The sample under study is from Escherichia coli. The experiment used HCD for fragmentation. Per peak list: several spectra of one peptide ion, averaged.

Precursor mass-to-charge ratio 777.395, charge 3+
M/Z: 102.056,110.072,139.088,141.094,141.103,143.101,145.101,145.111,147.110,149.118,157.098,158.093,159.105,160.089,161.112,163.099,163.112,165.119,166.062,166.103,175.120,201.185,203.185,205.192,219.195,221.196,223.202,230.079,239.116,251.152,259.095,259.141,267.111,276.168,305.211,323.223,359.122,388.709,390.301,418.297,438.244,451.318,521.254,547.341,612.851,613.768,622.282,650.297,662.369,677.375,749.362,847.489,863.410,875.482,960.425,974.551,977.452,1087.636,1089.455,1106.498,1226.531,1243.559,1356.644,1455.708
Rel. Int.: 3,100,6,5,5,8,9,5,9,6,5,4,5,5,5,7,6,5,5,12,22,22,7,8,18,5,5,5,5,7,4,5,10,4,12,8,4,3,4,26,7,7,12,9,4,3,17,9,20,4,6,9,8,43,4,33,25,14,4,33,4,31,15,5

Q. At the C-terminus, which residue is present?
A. Arginine, R.

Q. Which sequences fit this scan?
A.
1. [+304.2054]-IEDNVVIHENNVENMTR: 99%

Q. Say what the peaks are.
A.
Imm-E: 102.06
Imm-H: 110.07
y1-NH3: 158.09
y1: 175.12
internal-DN: 230.08
internal-HE-CO: 239.12
internal-IH: 251.15
y2-NH3: 259.14
internal-HE: 267.11
y2: 276.17
cleaved tag: 305.21
internal-EDN: 359.12
a1: 390.30
b1: 418.30
y4: 521.25
b2: 547.34
b8^2+: 612.85
y10-NH3^2+: 613.77
y10^2+: 622.28
y5: 650.30
b3: 662.37
b9^2+: 677.38
y6: 749.36
a5: 847.49
y7: 863.41
b5: 875.48
y8-NH3: 960.43
b6: 974.55
y8: 977.45
b7: 1087.64
y9: 1106.50
y10-NH3: 1226.53
y10: 1243.56
y11: 1356.64
y12: 1455.71

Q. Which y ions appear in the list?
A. y1, y2, y4, y5, y6, y7, y8, y9, y10, y11 and y12.

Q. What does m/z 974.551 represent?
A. The peak at m/z 974.551 belongs to b6, i.e. the first 6 residues (IEDNVV), charge 1+.

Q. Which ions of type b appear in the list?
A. b1, b2, b3, b5, b6, b7, b8 and b9.